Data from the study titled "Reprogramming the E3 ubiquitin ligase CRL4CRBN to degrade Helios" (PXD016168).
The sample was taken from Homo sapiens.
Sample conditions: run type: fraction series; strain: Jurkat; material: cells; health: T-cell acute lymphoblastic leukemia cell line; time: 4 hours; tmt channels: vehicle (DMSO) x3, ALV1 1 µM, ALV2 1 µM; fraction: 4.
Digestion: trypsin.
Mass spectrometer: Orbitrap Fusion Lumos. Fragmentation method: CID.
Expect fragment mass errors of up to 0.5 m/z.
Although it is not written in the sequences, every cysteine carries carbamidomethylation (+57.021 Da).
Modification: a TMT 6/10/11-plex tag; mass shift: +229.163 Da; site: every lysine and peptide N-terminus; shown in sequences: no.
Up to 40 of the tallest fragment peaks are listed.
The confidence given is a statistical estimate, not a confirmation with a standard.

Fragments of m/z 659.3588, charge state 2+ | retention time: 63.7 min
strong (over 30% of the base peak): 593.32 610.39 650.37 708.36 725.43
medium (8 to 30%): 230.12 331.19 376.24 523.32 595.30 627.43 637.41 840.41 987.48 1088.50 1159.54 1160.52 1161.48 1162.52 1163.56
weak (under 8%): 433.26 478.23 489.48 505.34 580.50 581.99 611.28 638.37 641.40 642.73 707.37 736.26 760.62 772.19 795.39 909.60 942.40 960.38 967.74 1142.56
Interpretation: TFDDSFK 99%
Modified residues: only the fixed ones
Explained intensity: 64%
Backbone bonds with an ion: 6 of 6
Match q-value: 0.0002
Species: Homo sapiens
Residues the ladder does not order: none
Interpreted peaks:
* 331.19 = b1
* 376.24 = y1
* 478.23 = b2
* 505.34 = y2-18
* 523.32 = y2
* 593.32 = b3
* 610.39 = y3
* 611.28 = y3 13C
* 650.37 = precursor-18(2+)
* 707.37 = y4-18
* 708.36 = b4
* 725.43 = y4
* 795.39 = b5
* 840.41 = y5
* 942.40 = b6
* 987.48 = y6